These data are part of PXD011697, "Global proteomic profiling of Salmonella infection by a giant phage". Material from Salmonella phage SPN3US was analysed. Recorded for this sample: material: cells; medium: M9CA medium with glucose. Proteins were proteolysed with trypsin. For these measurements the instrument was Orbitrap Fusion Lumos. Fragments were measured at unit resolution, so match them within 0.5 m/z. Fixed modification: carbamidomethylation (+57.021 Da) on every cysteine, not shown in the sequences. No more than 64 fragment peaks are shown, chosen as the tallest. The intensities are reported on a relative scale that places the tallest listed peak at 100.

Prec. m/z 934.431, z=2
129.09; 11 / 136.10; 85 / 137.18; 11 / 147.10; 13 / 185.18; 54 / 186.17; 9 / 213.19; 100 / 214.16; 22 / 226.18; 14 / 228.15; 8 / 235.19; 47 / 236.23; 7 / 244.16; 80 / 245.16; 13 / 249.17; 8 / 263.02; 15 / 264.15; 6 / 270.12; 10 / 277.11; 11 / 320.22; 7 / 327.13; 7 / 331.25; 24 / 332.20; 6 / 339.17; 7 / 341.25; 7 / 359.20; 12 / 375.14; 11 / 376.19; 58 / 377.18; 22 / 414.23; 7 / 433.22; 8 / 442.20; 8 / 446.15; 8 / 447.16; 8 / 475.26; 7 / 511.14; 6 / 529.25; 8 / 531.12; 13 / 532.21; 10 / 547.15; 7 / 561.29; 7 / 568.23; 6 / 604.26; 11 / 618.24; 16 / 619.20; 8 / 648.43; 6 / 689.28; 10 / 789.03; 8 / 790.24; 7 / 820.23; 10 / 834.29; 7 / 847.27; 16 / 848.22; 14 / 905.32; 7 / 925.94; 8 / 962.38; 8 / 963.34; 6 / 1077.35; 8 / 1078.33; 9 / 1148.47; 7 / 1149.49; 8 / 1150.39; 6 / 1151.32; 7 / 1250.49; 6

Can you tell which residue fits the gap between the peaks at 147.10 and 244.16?
Gap of 97.06 observed, consistent with residue mass 97.05 for proline (P).

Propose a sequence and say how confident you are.
VLYVGSTADDGTASGDDPK [99%]

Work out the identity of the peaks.
213.19 [b2] | 136.10 [immonium Y] | 244.16 [y2] | 376.19 [b3] | 185.18 [a2] | 847.27 [y9] | 618.24 [y6] | 226.18 [y2-H2O] | 531.12 [y5] | 147.10 [y1] | 359.20 [y3] | 129.09 [y1-H2O] | 689.28 [y7] | 619.20 [y6 13C] | 1077.35 [y11] | 962.38 [y10] | 475.26 [b4] | 1148.47 [y12] | 341.25 [y3-H2O] | 1250.49 [b13] | 963.34 [y10 13C]